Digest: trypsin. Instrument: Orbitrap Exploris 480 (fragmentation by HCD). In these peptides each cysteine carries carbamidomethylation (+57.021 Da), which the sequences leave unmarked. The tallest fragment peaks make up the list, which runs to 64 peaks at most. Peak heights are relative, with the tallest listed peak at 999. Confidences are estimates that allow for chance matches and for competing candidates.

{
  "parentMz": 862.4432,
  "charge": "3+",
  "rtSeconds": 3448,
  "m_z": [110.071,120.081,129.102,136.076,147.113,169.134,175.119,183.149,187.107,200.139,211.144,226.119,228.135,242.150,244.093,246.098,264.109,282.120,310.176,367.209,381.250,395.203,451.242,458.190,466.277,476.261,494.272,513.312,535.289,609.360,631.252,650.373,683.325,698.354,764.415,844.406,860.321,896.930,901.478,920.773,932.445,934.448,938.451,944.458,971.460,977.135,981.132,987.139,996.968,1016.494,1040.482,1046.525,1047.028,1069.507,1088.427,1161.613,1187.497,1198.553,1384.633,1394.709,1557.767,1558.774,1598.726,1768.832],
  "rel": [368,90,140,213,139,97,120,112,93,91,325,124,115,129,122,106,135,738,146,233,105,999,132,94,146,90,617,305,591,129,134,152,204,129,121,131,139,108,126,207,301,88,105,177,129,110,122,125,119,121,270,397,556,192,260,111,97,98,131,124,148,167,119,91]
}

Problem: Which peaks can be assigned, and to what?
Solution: {"y1 +K": 147.113, "y2 +Y": 310.176, "y4 +PQ": 535.289, "y5 +Y": 698.354, "y7 +AY": 932.445, "y8 +H": 1069.507, "y9 +E": 1198.553, "y10 +W": 1384.633, "y12 +DV": 1598.726, "y14 +GI": 1768.832, "y17++ +PLI": 1046.525, "b3 +GSH": 282.120, "b4 +L": 395.203, "b5 +V": 494.272, "y1-H2O": 129.102, "b3-H2O": 264.109, "b5-H2O": 476.261, "a4": 367.209, "a5": 466.277, "PL-CO internal": 183.149, "PL internal": 211.144, "PQ internal": 226.119, "PLIG internal": 381.250, "PLIGID internal": 609.360, "imm H": 110.071, "imm Y": 136.076, "y17++ iso1": 1047.028}

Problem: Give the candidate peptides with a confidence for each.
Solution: GSHLVPLIGIDVWEHAYYPQYK, confident

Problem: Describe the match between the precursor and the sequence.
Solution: With a calculated m/z of 862.4444, the error comes to -1.4 ppm.

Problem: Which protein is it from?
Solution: superoxide dismutase (HID58_035541, A0ABQ8C712, Brassica napus), residues 221 to 242 (shared; other genes: 1).

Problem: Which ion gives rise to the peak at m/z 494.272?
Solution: Assignment for m/z 494.272: b5, i.e. the first 5 residues (GSHLV), charge 1+.

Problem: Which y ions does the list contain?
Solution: y1, y2, y4, y5, y7, y8, y9, y10, y12, y14 and y17.